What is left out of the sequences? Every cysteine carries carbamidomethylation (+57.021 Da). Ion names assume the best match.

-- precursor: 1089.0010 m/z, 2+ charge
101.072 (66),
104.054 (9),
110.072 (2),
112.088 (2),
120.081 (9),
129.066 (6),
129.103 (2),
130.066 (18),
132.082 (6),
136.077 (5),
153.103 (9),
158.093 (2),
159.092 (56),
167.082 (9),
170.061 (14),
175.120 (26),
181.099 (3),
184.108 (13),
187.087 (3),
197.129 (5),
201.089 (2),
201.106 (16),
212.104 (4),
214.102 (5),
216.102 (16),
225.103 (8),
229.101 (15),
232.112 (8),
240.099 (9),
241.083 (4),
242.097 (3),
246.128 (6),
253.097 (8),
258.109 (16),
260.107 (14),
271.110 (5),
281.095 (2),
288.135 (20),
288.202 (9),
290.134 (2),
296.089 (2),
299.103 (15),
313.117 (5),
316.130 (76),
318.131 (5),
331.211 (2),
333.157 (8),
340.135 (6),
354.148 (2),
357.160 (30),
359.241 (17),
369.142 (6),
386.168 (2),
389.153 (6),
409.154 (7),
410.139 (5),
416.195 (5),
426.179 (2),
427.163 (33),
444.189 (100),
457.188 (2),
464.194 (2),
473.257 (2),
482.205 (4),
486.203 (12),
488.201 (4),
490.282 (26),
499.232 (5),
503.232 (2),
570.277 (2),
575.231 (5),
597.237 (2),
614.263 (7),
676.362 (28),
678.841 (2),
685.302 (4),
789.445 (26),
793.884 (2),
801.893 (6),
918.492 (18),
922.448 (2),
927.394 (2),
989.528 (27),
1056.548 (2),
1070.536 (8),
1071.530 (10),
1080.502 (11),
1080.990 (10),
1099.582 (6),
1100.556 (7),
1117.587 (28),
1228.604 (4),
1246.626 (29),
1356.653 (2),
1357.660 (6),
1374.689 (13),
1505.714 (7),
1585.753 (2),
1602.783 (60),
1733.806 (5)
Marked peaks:
175.120 → y1 +R
288.202 → y2 +L
359.241 → y3 +A
490.282 → y4 +M
676.362 → y5 +W
789.445 → y6 +L
918.492 → y7 +E
989.528 → y8 +A
1117.587 → y9 +Q
1246.626 → y10 +E
1374.689 → y11 +Q
1505.714 → y12 +M
1602.783 → y13 +P
801.893 → y13^2
1733.806 → y14 +M
316.130 → b2 +WE
444.189 → b3 +Q
575.231 → b4 +M
158.093 → y1-NH3
473.257 → y4-NH3
1099.582 → y9-H2O
1100.556 → y9-NH3
1357.660 → y11-NH3
678.841 → y11-H2O^2
1585.753 → y13-NH3
922.448 → y15-H2O^2
426.179 → b3-H2O
427.163 → b3-NH3
288.135 → a2
416.195 → a3
1080.502 → parent-NH3^2
201.089 → internal AE
201.106 → internal MP-CO
229.101 → internal MP
232.112 → internal QM-CO
240.099 → internal EQ-H2O
258.109 → internal EQ
260.107 → internal QM
357.160 → internal QMP
386.168 → internal QEQ
389.153 → internal EQM
486.203 → internal EQMP
488.201 → internal QMPM
614.263 → internal PMQEQ
685.302 → internal PMQEQA
101.072 → imm. Q
104.054 → imm. M
112.088 → imm. R-NH3
159.092 → imm. W
Candidates, best first:
1. WEQMPMQEQAELWMALR, near certain, 99%
Modifications: none; Chemical formula: C96H145N25O27S3; Intensity explained: 76%; Protein's organism: Neurospora crassa; Neutral mass: 2175.987 Da; Order taken from the database: W1-E2

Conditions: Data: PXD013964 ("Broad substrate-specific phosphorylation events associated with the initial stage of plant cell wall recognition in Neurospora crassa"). Sample organism: Neurospora crassa. Experimental condition: strain: FGSC 2489; genotype: wild type; medium: Vogel's salts, pre-grown on 2% sucrose; treatment: cellobiose; dose: 0.5%; time: 2 minute. The proteins underwent trypsin digestion. Mass spectrometer used: Q Exactive.